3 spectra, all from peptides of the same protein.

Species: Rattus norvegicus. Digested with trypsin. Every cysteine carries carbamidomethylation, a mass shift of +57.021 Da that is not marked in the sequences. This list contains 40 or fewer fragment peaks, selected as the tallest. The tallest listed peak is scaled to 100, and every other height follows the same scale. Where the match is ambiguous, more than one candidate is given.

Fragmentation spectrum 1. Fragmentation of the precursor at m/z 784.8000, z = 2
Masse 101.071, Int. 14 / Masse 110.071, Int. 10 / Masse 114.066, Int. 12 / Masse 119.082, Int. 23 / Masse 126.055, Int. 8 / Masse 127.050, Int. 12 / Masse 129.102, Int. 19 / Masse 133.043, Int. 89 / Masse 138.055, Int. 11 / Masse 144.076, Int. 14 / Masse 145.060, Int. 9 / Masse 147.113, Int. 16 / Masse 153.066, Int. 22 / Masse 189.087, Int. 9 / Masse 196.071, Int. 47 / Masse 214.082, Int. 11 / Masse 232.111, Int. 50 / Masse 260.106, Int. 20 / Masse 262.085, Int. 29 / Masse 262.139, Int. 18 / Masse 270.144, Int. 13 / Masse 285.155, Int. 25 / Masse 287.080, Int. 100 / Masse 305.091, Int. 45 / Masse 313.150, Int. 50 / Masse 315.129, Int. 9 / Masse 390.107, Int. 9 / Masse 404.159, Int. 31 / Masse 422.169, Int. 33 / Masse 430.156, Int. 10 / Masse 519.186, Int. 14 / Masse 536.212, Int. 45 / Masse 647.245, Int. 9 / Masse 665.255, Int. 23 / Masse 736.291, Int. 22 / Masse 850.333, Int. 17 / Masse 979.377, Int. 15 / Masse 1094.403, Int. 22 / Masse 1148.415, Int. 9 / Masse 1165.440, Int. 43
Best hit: [Carbamyl]-TCVADENAENCDK
Conf.: highly likely, 90%
Peak assignments: 147.11 = y1, 262.14 = y2, 422.17 = y3, 536.21 = y4, 665.26 = y5, 736.29 = y6, 850.33 = y7, 979.38 = y8, 1094.40 = y9, 1165.44 = y10, 145.06 = b1, 305.09 = b2, 404.16 = b3, 129.10 = y1-H2O, 519.19 = y4-NH3, 647.25 = y5-H2O, 1148.42 = y10-NH3, 287.08 = b2-H2O, 232.11 = int CV-CO, 260.11 = int CV, 315.13 = int ENA, 390.11 = int NCD, 430.16 = int ADEN, 133.04 = immonium C(cam)

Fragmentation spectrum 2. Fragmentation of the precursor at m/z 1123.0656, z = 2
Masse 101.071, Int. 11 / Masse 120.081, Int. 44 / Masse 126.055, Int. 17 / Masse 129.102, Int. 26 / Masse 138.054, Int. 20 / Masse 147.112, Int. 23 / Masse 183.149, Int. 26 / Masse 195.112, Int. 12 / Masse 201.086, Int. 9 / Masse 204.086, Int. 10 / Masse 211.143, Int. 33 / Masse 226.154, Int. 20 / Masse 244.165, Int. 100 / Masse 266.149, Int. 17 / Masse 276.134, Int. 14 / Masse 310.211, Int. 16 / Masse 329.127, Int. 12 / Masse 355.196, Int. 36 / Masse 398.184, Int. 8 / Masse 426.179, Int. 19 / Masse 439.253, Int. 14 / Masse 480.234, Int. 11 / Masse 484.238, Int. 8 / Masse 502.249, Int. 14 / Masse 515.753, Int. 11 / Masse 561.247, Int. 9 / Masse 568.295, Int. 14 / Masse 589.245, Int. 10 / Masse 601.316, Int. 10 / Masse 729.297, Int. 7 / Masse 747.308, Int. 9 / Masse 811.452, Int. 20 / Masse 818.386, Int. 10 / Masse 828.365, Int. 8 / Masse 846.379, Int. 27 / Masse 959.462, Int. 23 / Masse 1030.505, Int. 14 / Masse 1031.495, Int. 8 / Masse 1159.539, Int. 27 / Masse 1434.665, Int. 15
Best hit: PPACYGTVLAEFQPLVEEPK
Conf.: almost certain, 99%
Peak assignments: 147.11 = y1, 244.17 = y2, 502.25 = y4, 601.32 = y5, 811.45 = y7, 195.11 = b2, 266.15 = b3, 426.18 = b4, 589.25 = b5, 747.31 = b7, 846.38 = b8, 959.46 = b9, 1030.51 = b10, 1159.54 = b11, 1434.67 = b13, 129.10 = y1-H2O, 226.15 = y2-H2O, 355.20 = y3-H2O, 484.24 = y4-H2O, 729.30 = b7-H2O, 828.37 = b8-H2O, 398.18 = a4, 561.25 = a5, 818.39 = a8, 183.15 = int PL-CO, 201.09 = int AE, 211.14 = int PL, 276.13 = int FQ, 310.21 = int PLV, 329.13 = int PAC, 439.25 = int PLVE, 568.30 = int PLVEE, 101.07 = immonium Q, 120.08 = immonium F

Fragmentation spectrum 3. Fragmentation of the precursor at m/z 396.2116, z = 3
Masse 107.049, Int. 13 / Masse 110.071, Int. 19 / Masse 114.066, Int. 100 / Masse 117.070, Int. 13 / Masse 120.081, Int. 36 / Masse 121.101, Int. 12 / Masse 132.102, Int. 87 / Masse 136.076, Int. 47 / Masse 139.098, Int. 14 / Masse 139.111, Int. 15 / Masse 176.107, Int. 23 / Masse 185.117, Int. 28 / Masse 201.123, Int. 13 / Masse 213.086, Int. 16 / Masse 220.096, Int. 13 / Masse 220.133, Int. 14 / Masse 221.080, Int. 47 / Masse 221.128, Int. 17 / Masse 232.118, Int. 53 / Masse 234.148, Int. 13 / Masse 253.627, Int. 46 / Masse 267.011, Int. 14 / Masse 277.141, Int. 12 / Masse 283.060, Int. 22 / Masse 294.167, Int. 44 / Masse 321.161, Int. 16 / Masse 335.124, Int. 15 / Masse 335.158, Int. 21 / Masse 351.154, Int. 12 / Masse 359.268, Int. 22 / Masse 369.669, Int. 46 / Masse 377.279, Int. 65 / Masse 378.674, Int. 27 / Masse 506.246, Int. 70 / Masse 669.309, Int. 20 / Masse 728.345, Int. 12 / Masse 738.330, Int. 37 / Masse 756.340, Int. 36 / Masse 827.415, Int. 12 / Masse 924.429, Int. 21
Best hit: RHPDYSVSLL
Conf.: almost certain, 99%
Peak assignments: 132.10 = y1, 294.17 = b2, 506.25 = b4, 253.63 = b4++, 669.31 = b5, 335.16 = b5++, 756.34 = b6, 378.67 = b6++, 277.14 = b2-NH3, 738.33 = b6-H2O, 369.67 = b6-H2O++, 924.43 = b8-H2O, 728.35 = a6, 201.12 = int SL, 213.09 = int PD, 110.07 = immonium H, 136.08 = immonium Y

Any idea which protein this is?
Albumin (Alb, P02770).

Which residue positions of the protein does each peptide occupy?
TCVADENAENCDK (76-88), RHPDYSVSLL (361-370), PPACYGTVLAEFQPLVEEPK (390-409).

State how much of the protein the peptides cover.
The coverage comes to 43 of 608 residues, or 7%.